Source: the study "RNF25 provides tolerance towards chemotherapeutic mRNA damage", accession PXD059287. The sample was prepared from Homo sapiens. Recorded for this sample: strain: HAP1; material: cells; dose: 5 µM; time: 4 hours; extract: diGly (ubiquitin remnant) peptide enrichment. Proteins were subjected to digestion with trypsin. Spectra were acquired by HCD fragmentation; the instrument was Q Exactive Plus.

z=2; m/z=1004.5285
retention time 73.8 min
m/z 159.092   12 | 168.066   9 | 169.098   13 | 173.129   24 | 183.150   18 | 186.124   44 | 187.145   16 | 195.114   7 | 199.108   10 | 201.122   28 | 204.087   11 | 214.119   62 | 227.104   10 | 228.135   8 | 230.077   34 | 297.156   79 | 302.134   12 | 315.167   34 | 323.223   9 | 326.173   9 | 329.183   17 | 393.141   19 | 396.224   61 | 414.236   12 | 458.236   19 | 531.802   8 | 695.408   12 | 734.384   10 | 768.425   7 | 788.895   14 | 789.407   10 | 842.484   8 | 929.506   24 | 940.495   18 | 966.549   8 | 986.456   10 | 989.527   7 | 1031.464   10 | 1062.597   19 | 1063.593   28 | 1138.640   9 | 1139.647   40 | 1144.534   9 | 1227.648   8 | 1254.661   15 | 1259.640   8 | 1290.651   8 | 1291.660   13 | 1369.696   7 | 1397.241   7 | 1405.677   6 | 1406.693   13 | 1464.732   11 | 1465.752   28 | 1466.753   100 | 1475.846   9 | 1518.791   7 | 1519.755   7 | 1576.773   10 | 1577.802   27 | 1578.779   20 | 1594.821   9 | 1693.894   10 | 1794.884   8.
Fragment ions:
m/z 1466.753: y13
m/z 297.156: b3-18
m/z 214.119: b2
m/z 396.224: b4-18
m/z 186.124: a2
m/z 1139.647: y10
m/z 315.167: b3
m/z 201.122: int. VT
m/z 1577.802: y14-17
m/z 929.506: y8
m/z 173.129: int. VT-28
m/z 329.183: int. TVQ
m/z 1254.661: y11
m/z 788.895: y14-18^2+
m/z 414.236: b4
m/z 695.408: y6
m/z 789.407: y14-17^2+
m/z 1693.894: y15
m/z 326.173: int. DPI
m/z 323.223: y3
m/z 1594.821: y14
m/z 842.484: y7
m/z 228.135: int. VQ
m/z 1369.696: y12
Possible sequences:
#1 NVTVQPDDPISFMQLTAK[Label:2H(4)] (almost certain)
Mods: a SILAC label on K18
Chemical formula: C88H138[2H]4N22O29S
Share of listed intensity explained: 57%
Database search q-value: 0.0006
Order not shown by the fragments: N1-V2, P9-I10, M13-L15, T16-K18